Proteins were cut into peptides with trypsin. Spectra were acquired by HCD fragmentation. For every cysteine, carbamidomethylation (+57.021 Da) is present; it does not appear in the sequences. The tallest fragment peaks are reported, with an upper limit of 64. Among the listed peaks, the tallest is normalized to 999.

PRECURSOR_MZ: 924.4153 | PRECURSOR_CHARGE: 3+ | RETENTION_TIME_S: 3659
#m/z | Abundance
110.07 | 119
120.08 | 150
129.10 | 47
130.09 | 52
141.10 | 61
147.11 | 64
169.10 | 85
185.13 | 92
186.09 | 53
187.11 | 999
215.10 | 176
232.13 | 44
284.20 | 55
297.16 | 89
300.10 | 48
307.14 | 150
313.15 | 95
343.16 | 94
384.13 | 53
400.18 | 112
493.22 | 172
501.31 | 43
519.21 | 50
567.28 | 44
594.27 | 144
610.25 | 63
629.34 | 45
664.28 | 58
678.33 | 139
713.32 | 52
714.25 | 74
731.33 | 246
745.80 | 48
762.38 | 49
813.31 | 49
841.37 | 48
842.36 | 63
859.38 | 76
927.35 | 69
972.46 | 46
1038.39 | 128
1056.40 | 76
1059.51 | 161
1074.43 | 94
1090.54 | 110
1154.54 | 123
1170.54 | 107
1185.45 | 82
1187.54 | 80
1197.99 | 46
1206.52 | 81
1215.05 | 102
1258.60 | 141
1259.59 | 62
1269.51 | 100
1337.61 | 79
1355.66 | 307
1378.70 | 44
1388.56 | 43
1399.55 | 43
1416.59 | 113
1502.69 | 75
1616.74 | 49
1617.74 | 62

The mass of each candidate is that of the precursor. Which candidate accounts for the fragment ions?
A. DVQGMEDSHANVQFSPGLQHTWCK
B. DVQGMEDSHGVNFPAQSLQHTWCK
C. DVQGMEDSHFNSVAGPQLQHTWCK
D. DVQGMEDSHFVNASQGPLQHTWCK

B, i.e. DVQGMEDSHGVNFPAQSLQHTWCK. Totals of matched b and y ions: 11 for A, 21 for B, 11 for C and 11 for D.

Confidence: firm
Peak labels: 110.07 (imm H), 120.08 (imm F), 129.10 (y1-18), 130.09 (y1-17), 141.10 (internal PA-28), 147.11 (y1), 169.10 (internal PA), 186.09 (internal QG), 187.11 (a2), 215.10 (b2), 297.16 (internal PAQ), 307.14 (y2), 343.16 (b3), 400.18 (b4), 493.22 (y3), 594.27 (y4), 678.33 (y11(2+)), 713.32 (y5-18), 731.33 (y5), 841.37 (y6-18), 842.36 (y6-17), 859.38 (y6), 972.46 (y7), 1038.39 (b10-18), 1056.40 (b10), 1059.51 (y8), 1170.54 (y9-17), 1187.54 (y9), 1206.52 (y21-17(2+)), 1215.05 (y21(2+)), 1258.60 (y10), 1269.51 (b12), 1355.66 (y11), 1399.55 (b13-17), 1416.59 (b13), 1502.69 (y12), 1616.74 (y13), 1617.74 (y13 isotope)